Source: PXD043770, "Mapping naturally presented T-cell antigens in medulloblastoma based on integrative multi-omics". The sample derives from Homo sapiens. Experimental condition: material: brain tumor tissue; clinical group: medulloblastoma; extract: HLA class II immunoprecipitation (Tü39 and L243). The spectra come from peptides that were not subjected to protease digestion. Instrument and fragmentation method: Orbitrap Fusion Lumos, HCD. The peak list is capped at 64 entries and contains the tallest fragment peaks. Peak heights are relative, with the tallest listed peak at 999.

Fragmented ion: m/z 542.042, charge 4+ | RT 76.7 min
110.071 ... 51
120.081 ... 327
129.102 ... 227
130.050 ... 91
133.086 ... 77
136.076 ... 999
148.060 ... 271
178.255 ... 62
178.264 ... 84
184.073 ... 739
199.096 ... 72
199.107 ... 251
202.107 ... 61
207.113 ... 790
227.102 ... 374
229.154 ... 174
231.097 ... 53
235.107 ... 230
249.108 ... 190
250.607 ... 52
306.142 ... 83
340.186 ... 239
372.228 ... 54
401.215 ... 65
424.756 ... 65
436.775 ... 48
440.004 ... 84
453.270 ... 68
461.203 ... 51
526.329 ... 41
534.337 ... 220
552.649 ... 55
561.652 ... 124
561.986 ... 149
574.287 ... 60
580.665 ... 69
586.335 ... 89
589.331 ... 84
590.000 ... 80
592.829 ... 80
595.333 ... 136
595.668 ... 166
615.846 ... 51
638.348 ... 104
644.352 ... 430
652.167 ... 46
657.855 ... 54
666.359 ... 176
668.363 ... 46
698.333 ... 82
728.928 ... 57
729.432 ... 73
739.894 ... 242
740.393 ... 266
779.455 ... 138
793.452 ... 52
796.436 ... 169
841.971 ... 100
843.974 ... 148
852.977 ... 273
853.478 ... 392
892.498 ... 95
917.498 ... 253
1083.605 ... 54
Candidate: YAPELLFFAKRYKAAFTE
Confidence in the match: 0.99
Mods: none
Theoretical neutral mass: 2164.1357 Da
Bonds covered: 9 of 17
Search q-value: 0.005
From protein: Albumin (ALB, P02768)
Position in protein: 174-191
Organism: Homo sapiens
Peak annotations:
120.08: immonium F
130.05: y1-H2O
136.08: immonium Y
148.06: y1
199.11: internal PE-CO
207.11: a2
227.10: internal PE
231.10: y2-H2O
235.11: b2
249.11: y2
340.19: internal PEL
453.27: internal PELL
461.20: b4
574.29: b5
592.83: y10^2
644.35: y16^3
666.36: y11^2
739.89: y12^2
740.39: y12^2 M+1
796.44: y13^2
843.97: y14-H2O^2
852.98: y14^2
853.48: y14^2 M+1
917.50: y15^2